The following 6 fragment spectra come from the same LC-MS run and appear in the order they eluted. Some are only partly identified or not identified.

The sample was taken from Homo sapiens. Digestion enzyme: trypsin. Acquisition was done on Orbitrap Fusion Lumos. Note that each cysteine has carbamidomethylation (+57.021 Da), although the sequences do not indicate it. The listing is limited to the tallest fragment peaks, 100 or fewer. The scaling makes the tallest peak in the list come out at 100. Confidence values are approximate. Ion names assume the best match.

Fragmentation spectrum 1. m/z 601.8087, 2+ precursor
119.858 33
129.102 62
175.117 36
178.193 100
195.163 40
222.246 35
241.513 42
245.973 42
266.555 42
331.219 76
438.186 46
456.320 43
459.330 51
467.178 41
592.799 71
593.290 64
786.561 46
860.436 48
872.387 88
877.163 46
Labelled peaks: y1 at 175.12; y2 at 331.22; parent-H2O^2+ at 592.80; parent-NH3^2+ at 593.29; b7 at 872.39
Putative peptide: KLQEEEDRR
Probability: 90%
Also possible: nothing close
Monoisotopic mass: 1201.6051 Da
Protein match: Ubiquitin carboxyl-terminal hydrolase MINDY-2 (MINDY2, Q8NBR6)
Species: Homo sapiens

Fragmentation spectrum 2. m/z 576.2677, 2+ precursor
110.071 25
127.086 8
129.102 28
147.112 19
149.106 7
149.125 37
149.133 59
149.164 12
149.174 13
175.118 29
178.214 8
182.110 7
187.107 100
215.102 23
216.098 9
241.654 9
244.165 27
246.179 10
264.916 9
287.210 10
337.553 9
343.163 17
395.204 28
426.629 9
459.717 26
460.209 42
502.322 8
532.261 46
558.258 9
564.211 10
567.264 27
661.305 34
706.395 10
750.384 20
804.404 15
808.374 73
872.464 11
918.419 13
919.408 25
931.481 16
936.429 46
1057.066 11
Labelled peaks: nothing assigned
Putative peptide: unknown

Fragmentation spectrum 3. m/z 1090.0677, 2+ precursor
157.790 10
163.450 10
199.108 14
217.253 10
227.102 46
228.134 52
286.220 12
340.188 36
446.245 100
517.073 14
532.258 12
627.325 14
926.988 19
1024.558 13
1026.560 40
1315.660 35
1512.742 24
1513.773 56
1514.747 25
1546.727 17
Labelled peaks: nothing assigned
Putative peptide: not identified

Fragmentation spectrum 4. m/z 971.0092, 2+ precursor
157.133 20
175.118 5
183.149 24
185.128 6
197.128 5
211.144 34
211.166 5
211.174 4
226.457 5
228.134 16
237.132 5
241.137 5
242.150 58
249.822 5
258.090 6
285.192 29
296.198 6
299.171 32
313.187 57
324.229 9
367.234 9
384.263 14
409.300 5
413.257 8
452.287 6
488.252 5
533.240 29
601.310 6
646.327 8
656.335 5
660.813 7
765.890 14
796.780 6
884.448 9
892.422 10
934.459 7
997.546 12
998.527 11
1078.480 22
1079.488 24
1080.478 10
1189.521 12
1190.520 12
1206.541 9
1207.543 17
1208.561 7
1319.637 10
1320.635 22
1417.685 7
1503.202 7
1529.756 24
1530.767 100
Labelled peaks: nothing assigned
Putative peptide: no confident match

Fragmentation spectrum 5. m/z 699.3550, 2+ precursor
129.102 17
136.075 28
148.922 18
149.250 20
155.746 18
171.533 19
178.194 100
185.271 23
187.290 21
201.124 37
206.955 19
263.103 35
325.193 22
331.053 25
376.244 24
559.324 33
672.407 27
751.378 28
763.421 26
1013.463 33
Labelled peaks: y1-H2O at 129.10; Imm-Y at 136.08; b2 at 263.10; y5 at 559.32
Putative peptide: DFYNSIVNVAQK
Probability: 60%
Also possible: nothing close

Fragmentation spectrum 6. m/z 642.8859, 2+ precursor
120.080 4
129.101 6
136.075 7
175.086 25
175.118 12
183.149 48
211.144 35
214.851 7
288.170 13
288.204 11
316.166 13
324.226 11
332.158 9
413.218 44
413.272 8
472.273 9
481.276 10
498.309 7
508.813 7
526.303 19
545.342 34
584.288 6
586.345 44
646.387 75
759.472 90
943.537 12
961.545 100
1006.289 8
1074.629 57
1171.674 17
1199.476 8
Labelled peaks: nothing assigned
Putative peptide: no peptide assigned